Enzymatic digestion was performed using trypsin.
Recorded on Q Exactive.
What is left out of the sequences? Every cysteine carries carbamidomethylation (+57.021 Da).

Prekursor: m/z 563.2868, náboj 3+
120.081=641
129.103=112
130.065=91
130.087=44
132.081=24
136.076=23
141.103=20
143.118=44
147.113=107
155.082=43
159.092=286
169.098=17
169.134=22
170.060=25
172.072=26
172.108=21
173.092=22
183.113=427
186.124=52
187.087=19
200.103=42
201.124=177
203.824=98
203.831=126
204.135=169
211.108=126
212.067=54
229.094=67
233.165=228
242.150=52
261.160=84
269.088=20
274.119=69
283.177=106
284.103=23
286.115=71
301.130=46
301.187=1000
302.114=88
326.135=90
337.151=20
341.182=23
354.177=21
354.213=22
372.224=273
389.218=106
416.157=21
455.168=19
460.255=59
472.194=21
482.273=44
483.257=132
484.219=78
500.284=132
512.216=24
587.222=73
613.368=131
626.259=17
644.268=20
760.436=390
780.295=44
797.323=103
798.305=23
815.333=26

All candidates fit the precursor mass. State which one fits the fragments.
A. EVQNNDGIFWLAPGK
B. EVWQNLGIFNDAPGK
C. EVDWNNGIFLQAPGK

Choose C, EVDWNNGIFLQAPGK. Matched b and y fragment ions: 4 for A, 4 for B and 9 for C.

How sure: very high
Identified fragments: 301.187 -> y3 | 120.081 -> immonium F | 760.436 -> y7 | 159.092 -> immonium W | 372.224 -> y4 | 233.165 -> internal IF-CO | 201.124 -> a2 | 204.135 -> y2 | 483.257 -> y5-NH3 | 500.284 -> y5 | 613.368 -> y6 | 211.108 -> b2-H2O | 129.103 -> y1-H2O | 147.113 -> y1 | 389.218 -> internal FLQ | 283.177 -> y3-H2O | 797.323 -> b7-H2O | 326.135 -> b3-H2O | 302.114 -> internal DW | 261.160 -> internal IF | 286.115 -> internal NNG | 274.119 -> internal DW-CO | 229.094 -> internal NN | 460.255 -> internal FLQA | 242.150 -> internal LQ | 186.124 -> y2-H2O | 301.130 -> internal WN | 130.087 -> y1-NH3 | 155.082 -> internal PG | 200.103 -> internal QA | 815.333 -> b7 | 172.072 -> internal NG | 512.216 -> b4-H2O | 798.305 -> b7-NH3 | 354.213 -> y4-H2O | 354.177 -> internal QAPG | 416.157 -> internal DWN | 172.108 -> internal QA-CO | 472.194 -> internal WNNG | 141.103 -> internal AP-CO | 644.268 -> b5 | 626.259 -> b5-H2O | 169.098 -> internal AP